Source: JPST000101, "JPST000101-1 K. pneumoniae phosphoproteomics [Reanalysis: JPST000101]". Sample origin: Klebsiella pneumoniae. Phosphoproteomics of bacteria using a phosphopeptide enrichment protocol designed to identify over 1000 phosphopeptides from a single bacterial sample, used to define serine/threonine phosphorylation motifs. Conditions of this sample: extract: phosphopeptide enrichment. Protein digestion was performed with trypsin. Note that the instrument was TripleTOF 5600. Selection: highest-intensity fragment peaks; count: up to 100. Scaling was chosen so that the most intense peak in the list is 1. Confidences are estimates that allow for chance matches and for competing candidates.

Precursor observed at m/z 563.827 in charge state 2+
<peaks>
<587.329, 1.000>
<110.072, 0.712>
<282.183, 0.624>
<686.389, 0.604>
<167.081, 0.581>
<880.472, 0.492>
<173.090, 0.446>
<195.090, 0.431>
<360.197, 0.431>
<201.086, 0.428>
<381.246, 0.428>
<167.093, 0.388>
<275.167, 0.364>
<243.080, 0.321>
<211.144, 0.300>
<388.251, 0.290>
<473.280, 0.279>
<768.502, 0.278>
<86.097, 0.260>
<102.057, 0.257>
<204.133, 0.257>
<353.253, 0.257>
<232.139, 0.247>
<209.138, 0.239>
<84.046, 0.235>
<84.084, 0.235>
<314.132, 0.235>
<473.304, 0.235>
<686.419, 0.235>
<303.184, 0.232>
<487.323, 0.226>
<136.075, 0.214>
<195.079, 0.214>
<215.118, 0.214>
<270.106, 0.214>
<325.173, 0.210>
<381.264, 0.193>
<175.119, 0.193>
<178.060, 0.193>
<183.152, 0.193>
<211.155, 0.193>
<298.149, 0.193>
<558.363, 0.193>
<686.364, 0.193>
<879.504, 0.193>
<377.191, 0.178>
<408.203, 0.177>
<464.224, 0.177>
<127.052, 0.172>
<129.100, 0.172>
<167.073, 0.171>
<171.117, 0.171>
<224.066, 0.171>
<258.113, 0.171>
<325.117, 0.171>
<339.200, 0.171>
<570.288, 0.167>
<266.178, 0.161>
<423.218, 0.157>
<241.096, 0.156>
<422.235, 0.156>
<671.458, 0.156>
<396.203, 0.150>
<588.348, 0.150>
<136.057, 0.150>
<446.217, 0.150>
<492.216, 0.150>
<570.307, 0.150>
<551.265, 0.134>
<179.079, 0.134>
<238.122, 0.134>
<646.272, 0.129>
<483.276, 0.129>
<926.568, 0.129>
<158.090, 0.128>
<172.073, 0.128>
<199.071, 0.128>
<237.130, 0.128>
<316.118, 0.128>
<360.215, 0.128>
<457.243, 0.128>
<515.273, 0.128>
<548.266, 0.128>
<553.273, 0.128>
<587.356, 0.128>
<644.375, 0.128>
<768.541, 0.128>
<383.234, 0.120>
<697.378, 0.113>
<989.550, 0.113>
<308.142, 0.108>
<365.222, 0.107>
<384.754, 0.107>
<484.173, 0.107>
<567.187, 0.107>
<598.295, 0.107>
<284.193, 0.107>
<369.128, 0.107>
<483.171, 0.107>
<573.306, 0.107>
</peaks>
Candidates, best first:
1. AEGTPLAVIAGK - 99%
Modifications: none
Formula: C50H87N13O16
Monoisotopic mass: 1125.6394 Da
Bonds covered: 9 of 11
Precursor neutral mass: 1125.639 Da
Peak labels:
m/z 204.133: y_2+
m/z 275.167: y_3+
m/z 388.251: y_4+
m/z 487.323: y_5+
m/z 558.363: y_6+
m/z 671.458: y_7+
m/z 768.502: y_8+
m/z 384.754: y_8++
m/z 926.568: y_10+
m/z 201.086: b_2+
m/z 258.113: b_3+
m/z 173.090: a_2+
m/z 84.046: imm(E-H2O)
m/z 86.097: imm(L/I)